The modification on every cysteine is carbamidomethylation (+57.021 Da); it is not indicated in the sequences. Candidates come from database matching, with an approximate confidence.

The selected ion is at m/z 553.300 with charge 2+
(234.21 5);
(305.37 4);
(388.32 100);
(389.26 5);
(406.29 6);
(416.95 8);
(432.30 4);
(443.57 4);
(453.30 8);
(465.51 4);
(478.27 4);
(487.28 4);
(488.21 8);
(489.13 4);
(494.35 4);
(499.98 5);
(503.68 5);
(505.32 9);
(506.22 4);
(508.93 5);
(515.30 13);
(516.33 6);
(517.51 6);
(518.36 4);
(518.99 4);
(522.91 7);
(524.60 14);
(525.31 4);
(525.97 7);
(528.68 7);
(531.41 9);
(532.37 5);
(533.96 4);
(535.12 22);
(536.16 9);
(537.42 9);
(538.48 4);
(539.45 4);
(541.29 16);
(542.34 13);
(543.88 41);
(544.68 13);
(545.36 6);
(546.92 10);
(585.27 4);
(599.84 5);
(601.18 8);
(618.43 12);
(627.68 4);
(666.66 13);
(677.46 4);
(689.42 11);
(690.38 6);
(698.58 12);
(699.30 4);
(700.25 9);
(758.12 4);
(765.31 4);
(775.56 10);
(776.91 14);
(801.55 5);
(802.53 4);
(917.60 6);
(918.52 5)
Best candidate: GMDIAIVTSAK (confidence 99%)
PTMs: none | Elemental formula: C47H84N12O16S | Bond coverage: 6 of 10 | Measured neutral mass: 1104.585 Da | Order not shown by the fragments: G1-M2, D3-I4, S9-K11
What each peak is: 388.32 is y4-H2O+; 543.88 is prec-H2O++; 618.43 is y6+; 689.42 is y7+; 700.25 is b7+; 505.32 is y5+; 601.18 is b6+; 690.38 is y7+ isotope; 917.60 is y9+; 406.29 is y4+; 801.55 is b8+; 487.28 is y5-H2O+; 305.37 is y3+; 506.22 is y5+ isotope

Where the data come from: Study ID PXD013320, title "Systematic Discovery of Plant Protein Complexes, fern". The sample was prepared from Ceratopteris richardii. Recorded for this sample: run type: fraction series; material: frond extract; extract: native extract, size exclusion chromatography. Proteolysis: trypsin. Spectrometer: Orbitrap Fusion. Fragment masses are of low resolution, good to about 0.5 m/z.